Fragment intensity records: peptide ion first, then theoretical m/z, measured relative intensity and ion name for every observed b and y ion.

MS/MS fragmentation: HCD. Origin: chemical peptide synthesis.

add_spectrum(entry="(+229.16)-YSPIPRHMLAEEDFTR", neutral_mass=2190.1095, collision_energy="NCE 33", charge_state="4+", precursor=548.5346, mz_array=[175.12,276.17,393.23,423.24,472.28,480.27,538.26,540.81,577.32,606.33,662.87,667.30,690.40,698.39,751.36,762.91,796.35,867.38,943.56,980.47,1248.57], intensity_array=[46,22,15,60,62,92,42,100,6,80,33,47,21,24,32,12,42,56,7,17,5], ann=["y1","y2","b1","y3","b6++","b2","y4","b7++","b3","b8++","b9++","y5","b4","b10++","y12++","b11++","y6","y7","b6","y8","y10"])

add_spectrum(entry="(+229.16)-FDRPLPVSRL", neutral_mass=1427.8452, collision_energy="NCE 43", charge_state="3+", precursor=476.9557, mz_array=[132.10,288.20,324.69,373.21,375.24,377.24,429.76,469.30,474.30,478.28,492.27,527.82,571.36,648.37,684.44,781.49], intensity_array=[12,5,33,11,13,44,41,9,16,14,77,10,100,5,6,25], ann=["y1","y2","b3++","b4++","y3","b1","b5++","y8++","y4","b6++","b2","b7++","y5","b3","y6","y7"])

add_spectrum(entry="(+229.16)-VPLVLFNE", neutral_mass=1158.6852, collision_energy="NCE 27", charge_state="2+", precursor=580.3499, mz_array=[148.06,262.10,329.24,409.17,539.38,638.44,751.53,898.60,1012.64], intensity_array=[5,33,16,13,14,81,100,40,4], ann=["y1","y2","b1","y3","b3","b4","b5","b6","b7"])

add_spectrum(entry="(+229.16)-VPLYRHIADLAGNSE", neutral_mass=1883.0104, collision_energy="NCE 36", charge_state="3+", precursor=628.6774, mz_array=[148.06,235.09,329.24,349.14,429.77,498.30,539.38,554.85,590.36,647.88,704.42,739.94,768.45,825.47,858.54], intensity_array=[24,36,52,2,6,11,2,8,8,100,28,19,21,16,1], ann=["y1","y2","b1","y3","b5++","b6++","b3","b7++","b8++","b9++","b10++","b11++","b12++","b13++","b5"])

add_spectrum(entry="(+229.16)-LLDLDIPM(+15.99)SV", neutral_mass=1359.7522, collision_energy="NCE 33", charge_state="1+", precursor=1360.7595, mz_array=[343.25,352.15,449.21,456.34,571.37,684.45,799.48,912.56,1009.61], intensity_array=[15,2,10,10,34,7,100,31,1], ann=["b1","y3","y4","b2","b3","b4","b5","b6","b7"])

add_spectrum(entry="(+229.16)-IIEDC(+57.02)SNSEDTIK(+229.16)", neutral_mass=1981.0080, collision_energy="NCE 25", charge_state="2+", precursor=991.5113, mz_array=[343.25,376.28,456.34,489.36,585.38,590.41,700.41,705.43,820.39,834.48,860.44,921.51,947.47,1035.55,1061.51,1122.58,1148.55,1277.59,1282.61,1392.61,1397.64,1493.66,1526.68,1606.75,1639.77], intensity_array=[54,73,30,13,32,100,84,21,5,6,10,13,8,10,12,14,5,14,61,71,26,12,23,22,28], ann=["b1","y1","b2","y2","b3","y3","b4","y4","y12++","y5","b5","y6","b6","y7","b7","y8","b8","b9","y9","b10","y10","b11","y11","b12","y12"])

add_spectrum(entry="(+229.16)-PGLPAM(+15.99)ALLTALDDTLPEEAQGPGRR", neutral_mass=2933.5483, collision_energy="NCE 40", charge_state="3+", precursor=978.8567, mz_array=[175.12,271.66,331.22,371.21,384.24,435.73,485.29,497.33,500.25,542.32,548.78,594.38,605.32,655.84,665.42,670.37,713.36,741.41,770.87,812.45,862.93,870.45,883.49,913.46,970.00,996.57,1026.54,1062.06,1096.55,1109.66,1209.63,1310.68,1425.71,1540.73], intensity_array=[43,3,2,24,54,18,5,100,5,8,47,5,14,68,47,4,51,16,4,15,10,10,35,2,3,15,6,7,32,6,7,17,13,4], ann=["y1","y5++","y2","y7++","b2","y8++","y4","b3","y9++","y5","y10++","b4","y11++","y12++","b5","y6","y13++","y7","y14++","b6","y16++","y8","b7","y17++","y18++","b8","y19++","y20++","y10","b9","y11","y12","y13","y14"])

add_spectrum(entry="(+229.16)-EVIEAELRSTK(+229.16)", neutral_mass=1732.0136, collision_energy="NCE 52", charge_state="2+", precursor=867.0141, mz_array=[359.21,376.28,458.28,477.32,564.36,571.37,700.41,771.45,833.54,900.49], intensity_array=[100,10,44,5,7,16,18,7,2,4], ann=["b1","y1","b2","y2","y3","b3","b4","b5","y5","b6"])

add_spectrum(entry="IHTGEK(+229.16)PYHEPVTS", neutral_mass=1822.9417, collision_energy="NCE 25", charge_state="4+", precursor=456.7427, mz_array=[106.05,207.10,251.15,269.63,299.18,352.20,431.57,474.58,506.93,539.96,573.64,578.32,646.85,711.37,809.43], intensity_array=[83,43,72,3,2,11,15,61,72,100,26,11,18,74,7], ann=["y1","y2","b2","b5++","b6+++","b3","b9+++","b10+++","b11+++","b12+++","b13+++","b8++","b9++","b10++","b12++"])

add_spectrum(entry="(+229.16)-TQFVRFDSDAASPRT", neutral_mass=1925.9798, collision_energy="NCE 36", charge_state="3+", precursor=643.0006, mz_array=[120.07,331.22,373.22,431.26,459.28,460.25,531.29,562.31,602.33,605.82,606.34,663.34,698.86,705.41,717.35,734.38,734.86,777.89,798.89,804.38,826.42,919.41,1066.48], intensity_array=[4,8,13,25,31,10,13,77,69,4,40,100,29,15,10,35,31,35,10,40,6,13,13], ann=["y1","b1","y3","b5++","b2","y4","y5","b7++","y6","b8++","b3","b9++","b10++","b4","y7","b11++","y13++","b12++","y14++","y8","b13++","y9","y10"])

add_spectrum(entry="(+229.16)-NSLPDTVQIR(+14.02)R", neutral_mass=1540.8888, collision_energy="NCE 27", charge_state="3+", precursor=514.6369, mz_array=[175.12,343.23,344.21,393.75,431.25,458.32,499.79,544.33,556.33,586.38,599.85,684.40,756.41,857.46,956.53], intensity_array=[10,1,2,100,4,1,3,12,1,2,3,14,34,2,1], ann=["y1","y5++","b1","y6++","b2","y3","y8++","b3","y9++","y4","y10++","b10++","b5","b6","b7"])

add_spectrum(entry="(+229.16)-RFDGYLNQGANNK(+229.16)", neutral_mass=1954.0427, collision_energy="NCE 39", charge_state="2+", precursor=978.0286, mz_array=[376.28,386.27,490.32,533.34,604.36,612.32,648.37,675.40,705.39,732.42,790.39,860.48,868.45,974.52,981.54,1087.61,1095.58,1223.64,1280.66,1307.69,1351.70,1422.72,1465.74,1569.79,1579.78], intensity_array=[30,22,17,6,17,2,100,7,4,18,1,7,4,9,4,4,7,2,1,14,1,1,3,1,3], ann=["y1","b1","y2","b2","y3","b8++","b3","y4","b4","y5","b12++","y6","b5","y7","b6","y8","b7","b8","b9","y10","b10","y11","b11","y12","b12"])

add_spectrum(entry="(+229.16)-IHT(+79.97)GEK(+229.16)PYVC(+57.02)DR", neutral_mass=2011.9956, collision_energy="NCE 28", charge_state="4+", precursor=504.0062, mz_array=[175.12,240.66,275.13,290.15,331.17,343.25,359.68,389.54,402.22,405.18,424.20,434.57,450.18,480.31,488.93,521.95,549.24,557.59,575.29,583.81,602.83,613.64,648.33,676.85,712.31,732.89,809.36,847.39], intensity_array=[23,43,2,3,19,27,9,7,100,88,44,3,21,40,9,5,26,2,3,74,38,5,15,40,17,2,62,1], ann=["y1","b2++","y4++","y2","b3++","b1","b4++","y7+++","b6+++","y6++","b5++","b7+++","y3","b2","b8+++","b9+++","y4","y11+++","b10+++","y7++","b6++","b11+++","y8++","y9++","y5","b8++","y6","b5"])

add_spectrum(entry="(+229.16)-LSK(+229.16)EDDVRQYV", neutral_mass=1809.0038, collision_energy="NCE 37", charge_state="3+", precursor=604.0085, mz_array=[118.09,281.15,343.25,394.28,430.29,458.80,516.31,565.31,573.82,623.36,664.38,690.87,701.41,734.39,779.40,894.43], intensity_array=[2,4,5,3,2,5,20,15,100,10,51,1,4,6,9,1], ann=["y1","y2","b1","b3++","b2","b4++","b5++","y4","b6++","b7++","y5","y9++","b8++","y10++","y6","y7"])